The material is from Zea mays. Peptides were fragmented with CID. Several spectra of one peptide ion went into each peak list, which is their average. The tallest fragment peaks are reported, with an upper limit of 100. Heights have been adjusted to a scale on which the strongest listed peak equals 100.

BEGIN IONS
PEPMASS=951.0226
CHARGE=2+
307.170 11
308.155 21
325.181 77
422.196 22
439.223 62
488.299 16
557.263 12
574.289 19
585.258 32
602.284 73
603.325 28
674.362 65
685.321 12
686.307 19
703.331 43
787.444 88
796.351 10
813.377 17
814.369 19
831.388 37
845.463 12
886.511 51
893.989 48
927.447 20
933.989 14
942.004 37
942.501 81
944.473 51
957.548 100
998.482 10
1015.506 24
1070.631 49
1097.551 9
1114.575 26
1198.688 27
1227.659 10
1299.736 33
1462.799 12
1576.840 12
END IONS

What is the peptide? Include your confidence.
#1 NPINYTQIAVLADDILK, probability 99%

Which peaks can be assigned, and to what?
307.17 = b(3)-H2O+ | 308.16 = b(3)-NH3+ | 325.18 = b(3)+ | 422.20 = b(4)-NH3+ | 439.22 = b(4)+ | 488.30 = y(4)+ | 574.29 = a(5)+ | 585.26 = b(5)-NH3+ | 602.28 = b(5)+ | 603.33 = y(5)+ | 674.36 = y(6)+ | 685.32 = b(6)-H2O+ | 686.31 = b(6)-NH3+ | 703.33 = b(6)+ | 787.44 = y(7)+ | 813.38 = b(7)-H2O+ | 814.37 = b(7)-NH3+ | 831.39 = b(7)+ | 845.46 = y(15)++ | 886.51 = y(8)+ | 893.99 = y(16)++ | 927.45 = b(8)-NH3+ | 942.00 = prec-H2O++ | 942.50 = prec-NH3++ | 944.47 = b(8)+ | 957.55 = y(9)+ | 998.48 = b(9)-NH3+ | 1015.51 = b(9)+ | 1070.63 = y(10)+ | 1097.55 = b(10)-NH3+ | 1114.58 = b(10)+ | 1198.69 = y(11)+ | 1227.66 = b(11)+ | 1299.74 = y(12)+ | 1462.80 = y(13)+ | 1576.84 = y(14)+

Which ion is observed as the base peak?
Peak at m/z 957.548, assigned y(9)+: the last 9 residues (AVLADDILK), charge 1+.

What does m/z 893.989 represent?
For m/z 893.989, the assignment is y(16)++: the last 16 residues (PINYTQIAVLADDILK), charge 2+.